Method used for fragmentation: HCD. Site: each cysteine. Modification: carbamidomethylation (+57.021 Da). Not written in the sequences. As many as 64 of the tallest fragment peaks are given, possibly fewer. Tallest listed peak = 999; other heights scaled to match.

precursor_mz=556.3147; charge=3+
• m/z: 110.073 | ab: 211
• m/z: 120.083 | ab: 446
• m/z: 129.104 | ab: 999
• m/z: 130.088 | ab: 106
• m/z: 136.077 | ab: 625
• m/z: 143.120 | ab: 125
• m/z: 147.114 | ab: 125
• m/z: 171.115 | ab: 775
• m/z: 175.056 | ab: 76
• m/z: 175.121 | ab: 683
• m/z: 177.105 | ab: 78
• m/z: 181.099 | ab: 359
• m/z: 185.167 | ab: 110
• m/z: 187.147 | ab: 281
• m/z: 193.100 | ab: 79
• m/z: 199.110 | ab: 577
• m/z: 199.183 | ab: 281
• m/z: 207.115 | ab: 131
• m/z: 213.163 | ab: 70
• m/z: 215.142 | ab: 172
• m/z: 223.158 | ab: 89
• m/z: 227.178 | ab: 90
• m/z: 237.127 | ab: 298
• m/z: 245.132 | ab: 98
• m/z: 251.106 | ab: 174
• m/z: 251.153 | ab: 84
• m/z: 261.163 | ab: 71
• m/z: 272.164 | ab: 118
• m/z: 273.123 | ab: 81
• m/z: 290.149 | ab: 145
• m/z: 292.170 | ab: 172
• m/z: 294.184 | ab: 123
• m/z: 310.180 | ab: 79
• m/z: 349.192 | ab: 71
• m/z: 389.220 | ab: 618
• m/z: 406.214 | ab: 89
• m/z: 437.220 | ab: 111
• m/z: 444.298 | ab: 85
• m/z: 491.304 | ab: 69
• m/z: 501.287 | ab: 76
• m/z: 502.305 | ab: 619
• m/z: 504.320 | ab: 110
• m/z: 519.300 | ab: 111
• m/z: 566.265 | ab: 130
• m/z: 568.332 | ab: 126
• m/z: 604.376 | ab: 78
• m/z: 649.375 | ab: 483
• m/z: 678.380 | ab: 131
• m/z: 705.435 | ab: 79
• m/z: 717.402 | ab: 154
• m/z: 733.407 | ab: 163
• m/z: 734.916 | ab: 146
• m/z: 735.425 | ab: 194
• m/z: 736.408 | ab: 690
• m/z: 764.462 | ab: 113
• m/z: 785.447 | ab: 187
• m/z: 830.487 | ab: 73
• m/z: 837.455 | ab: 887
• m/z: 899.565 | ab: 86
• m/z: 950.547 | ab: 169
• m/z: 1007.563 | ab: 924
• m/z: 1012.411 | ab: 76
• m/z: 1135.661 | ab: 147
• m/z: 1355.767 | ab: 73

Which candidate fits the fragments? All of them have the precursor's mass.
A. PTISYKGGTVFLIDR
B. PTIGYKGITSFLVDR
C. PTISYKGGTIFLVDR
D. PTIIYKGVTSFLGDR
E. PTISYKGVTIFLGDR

Which one? B, PTIGYKGITSFLVDR.

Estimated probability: 99%
Identified fragments:
120.083: Imm-F
136.077: Imm-Y
171.115: a_2
175.121: y_1
181.099: b_2-18
185.167: int LV-28
187.147: int TI-28
199.110: b_2
213.163: int LV
215.142: int TI
261.163: int FL
272.164: int TIG
273.123: y_2-17
290.149: y_2
292.170: int YK
294.184: b_3-18
349.192: int GYK
389.220: y_3
406.214: int GYKG
502.305: y_4
568.332: y_10^2
649.375: y_5
678.380: y_12^2
717.402: b_7
734.916: y_13^2
735.425: y_13^2 M+1
736.408: y_6
785.447: y_14^2
830.487: b_8
837.455: y_7
950.547: y_8
1007.563: y_9
1135.661: y_10